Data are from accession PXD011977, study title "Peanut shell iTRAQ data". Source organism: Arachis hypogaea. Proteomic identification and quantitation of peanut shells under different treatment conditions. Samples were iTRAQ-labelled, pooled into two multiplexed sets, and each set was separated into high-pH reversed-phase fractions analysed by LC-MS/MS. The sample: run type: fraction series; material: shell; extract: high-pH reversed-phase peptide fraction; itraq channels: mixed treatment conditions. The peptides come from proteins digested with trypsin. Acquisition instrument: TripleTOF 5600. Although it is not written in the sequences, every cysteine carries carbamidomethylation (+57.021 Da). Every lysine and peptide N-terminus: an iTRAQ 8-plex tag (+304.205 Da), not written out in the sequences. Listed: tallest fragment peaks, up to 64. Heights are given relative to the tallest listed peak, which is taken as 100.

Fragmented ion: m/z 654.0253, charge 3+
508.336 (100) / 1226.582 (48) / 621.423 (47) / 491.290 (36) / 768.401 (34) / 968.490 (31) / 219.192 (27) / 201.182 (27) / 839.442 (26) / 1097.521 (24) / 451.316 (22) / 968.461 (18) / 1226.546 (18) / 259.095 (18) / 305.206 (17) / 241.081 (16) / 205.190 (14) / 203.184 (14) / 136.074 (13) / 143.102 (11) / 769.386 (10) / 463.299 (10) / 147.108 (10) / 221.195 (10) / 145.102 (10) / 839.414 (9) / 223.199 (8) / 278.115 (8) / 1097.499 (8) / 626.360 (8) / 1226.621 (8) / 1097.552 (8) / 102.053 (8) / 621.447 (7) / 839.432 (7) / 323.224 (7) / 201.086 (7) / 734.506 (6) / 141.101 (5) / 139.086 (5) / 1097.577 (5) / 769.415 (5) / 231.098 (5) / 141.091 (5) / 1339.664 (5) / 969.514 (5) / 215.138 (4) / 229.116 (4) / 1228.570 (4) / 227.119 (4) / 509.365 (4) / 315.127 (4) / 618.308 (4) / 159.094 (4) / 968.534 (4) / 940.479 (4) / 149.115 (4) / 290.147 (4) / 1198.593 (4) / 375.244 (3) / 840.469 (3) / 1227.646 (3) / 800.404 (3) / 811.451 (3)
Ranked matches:
* WYNAEEEILGK | 99%
Intensity explained: 48%
Backbone bonds with an ion: 9 of 10
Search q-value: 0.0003
Residues whose order the peaks leave open: Y2-N3
What each peak is: y1 451.316, y2 508.336, y3 621.423, y4 734.506, b1 491.290, b3 768.401, b4 839.432, b5 968.490, b6 1097.521, b7 1226.546, b8 1339.664, a1 463.299, a2 626.360, a5 940.479, int(AE) 201.086, int(YN) 278.115, int(NAE) 315.127, imm(Y) 136.074, imm(W) 159.094